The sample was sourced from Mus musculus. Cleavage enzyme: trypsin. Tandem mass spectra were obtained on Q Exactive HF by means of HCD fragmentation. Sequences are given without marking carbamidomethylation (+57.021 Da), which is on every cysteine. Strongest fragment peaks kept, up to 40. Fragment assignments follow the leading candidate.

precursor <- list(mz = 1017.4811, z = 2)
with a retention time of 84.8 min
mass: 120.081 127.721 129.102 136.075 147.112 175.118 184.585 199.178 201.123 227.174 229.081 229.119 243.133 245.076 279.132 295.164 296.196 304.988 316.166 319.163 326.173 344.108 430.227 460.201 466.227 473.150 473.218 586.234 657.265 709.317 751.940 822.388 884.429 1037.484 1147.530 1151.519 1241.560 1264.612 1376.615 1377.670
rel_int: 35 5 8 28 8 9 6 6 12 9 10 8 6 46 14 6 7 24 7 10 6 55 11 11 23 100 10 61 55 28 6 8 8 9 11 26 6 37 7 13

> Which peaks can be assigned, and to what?
147.112 y1 | 319.163 y3 | 466.227 y4 | 709.317 y6 | 822.388 y7 | 1037.484 y9 | 1151.519 y10 | 1264.612 y11 | 229.081 b2 | 344.108 b3 | 473.150 b4 | 586.234 b5 | 657.265 b6 | 129.102 y1-H2O | 199.178 internal LL-CO | 201.123 internal SI | 227.174 internal LL | 243.133 internal EL | 245.076 internal ED | 120.081 imm(F)

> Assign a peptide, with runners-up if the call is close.
1. [Acetyl]-GEDELALLNQSINEFGDK, high

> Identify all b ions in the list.
b2, b3, b4, b5 and b6.

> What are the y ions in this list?
y1, y3, y4, y6, y7, y9, y10 and y11.

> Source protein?
Kinetochore protein Spc25 (Spc25, Q3UA16), residues 2 to 19.

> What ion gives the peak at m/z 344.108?
At m/z 344.108 the ion is b3, which denotes the first 3 residues (GED), charge 1+.